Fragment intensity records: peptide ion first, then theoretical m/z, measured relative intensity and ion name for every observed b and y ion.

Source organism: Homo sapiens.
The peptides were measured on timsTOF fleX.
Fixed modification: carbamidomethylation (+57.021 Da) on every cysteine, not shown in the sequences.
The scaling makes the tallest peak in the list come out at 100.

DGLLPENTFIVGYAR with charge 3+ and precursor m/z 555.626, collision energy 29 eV
* 840.410:100 b8
* 926.509:19 y8
* 987.478:49 b9
* 1040.552:14 y9

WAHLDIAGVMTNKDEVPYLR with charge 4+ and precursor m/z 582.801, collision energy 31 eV
* 683.345:27 y11++
* 807.415:13 b7
* 864.436:100 b8
* 891.457:56 y7
* 963.505:29 b9
* 1019.552:30 y8
* 1133.595:24 y9
* 1234.643:12 y10

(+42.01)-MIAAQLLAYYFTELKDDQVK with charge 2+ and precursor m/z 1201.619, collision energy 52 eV
* 845.473:46 y7
* 854.480:81 b8
* 974.515:100 y8
* 1017.544:54 b9
* 1075.563:81 y9

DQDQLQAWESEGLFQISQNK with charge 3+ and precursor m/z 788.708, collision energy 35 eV
* 864.457:68 y7
* 882.931:41 y15++
* 939.473:57 y16++
* 977.541:55 y8
* 985.437:100 b8
* 1034.563:63 y9
* 1114.480:39 b9
* 1163.605:12 y10
* 1201.512:10 b10
* 1250.638:12 y11